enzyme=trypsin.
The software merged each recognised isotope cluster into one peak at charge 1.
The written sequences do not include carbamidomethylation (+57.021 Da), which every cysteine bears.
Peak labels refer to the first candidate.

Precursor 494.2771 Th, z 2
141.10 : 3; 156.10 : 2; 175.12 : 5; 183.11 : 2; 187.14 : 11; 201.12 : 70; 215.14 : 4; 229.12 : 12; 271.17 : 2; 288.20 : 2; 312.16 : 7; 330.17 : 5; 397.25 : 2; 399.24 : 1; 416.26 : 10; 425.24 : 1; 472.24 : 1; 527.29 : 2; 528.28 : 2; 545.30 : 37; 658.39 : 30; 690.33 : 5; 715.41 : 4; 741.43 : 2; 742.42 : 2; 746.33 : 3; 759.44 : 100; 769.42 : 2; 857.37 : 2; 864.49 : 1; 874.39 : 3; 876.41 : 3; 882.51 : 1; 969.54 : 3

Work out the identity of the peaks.
175.12 (y1+), 288.20 (y2+), 416.26 (y3+), 545.30 (y4+), 658.39 (y5+), 759.44 (y6+), 229.12 (b2+), 330.17 (b3+), 271.17 (y2-NH3+), 399.24 (y3-NH3+), 527.29 (y4-H2O+), 528.28 (y4-NH3+), 741.43 (y6-H2O+), 742.42 (y6-NH3+), 312.16 (b3-H2O+), 425.24 (b4-H2O+), 201.12 (a2+), 187.14 (int(IT-CO)), 215.14 (int(IT)), 472.24 (int(TLEQ))

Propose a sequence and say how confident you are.
DITLEQIR
Probability: 99%

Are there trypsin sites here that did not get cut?
No, none.

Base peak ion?
The ion observed at m/z 759.44 is y6+. It represents the last 6 residues (TLEQIR), charge 1+.